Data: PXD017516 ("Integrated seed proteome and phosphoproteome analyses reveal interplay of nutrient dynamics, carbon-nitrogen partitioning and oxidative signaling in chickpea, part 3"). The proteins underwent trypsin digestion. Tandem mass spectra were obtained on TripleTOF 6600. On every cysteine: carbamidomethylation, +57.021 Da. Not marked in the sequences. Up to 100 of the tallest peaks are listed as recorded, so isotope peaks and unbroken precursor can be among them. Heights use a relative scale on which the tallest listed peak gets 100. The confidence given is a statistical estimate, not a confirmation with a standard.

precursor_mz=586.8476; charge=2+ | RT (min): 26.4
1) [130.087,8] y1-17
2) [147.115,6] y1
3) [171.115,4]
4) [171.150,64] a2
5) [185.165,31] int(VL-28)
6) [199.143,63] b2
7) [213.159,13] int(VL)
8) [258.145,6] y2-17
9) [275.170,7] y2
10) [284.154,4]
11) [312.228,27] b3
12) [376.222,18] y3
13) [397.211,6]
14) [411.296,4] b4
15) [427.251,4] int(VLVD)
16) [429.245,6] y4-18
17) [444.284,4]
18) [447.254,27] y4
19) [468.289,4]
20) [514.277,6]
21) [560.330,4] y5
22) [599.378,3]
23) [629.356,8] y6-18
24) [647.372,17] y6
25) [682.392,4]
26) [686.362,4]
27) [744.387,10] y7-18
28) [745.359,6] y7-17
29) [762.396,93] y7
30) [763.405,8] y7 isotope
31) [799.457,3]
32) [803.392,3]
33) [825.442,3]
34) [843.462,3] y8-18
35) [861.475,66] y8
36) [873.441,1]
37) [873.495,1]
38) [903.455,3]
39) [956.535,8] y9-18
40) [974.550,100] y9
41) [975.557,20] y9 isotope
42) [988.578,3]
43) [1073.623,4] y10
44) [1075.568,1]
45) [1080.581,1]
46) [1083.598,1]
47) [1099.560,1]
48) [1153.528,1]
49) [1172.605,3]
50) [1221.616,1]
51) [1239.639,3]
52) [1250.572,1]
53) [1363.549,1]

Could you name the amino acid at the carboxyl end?
Lysine (K)

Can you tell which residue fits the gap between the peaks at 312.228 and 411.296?
Gap of 99.068 observed, consistent with residue mass 99.068 for valine (V).

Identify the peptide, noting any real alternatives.
VVLVDSLATQK
Chance of being right: 99%

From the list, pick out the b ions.
b2, b3 and b4.

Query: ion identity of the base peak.
m/z 974.550 is assigned as y9, that is, the last 9 residues (LVDSLATQK), charge 1+.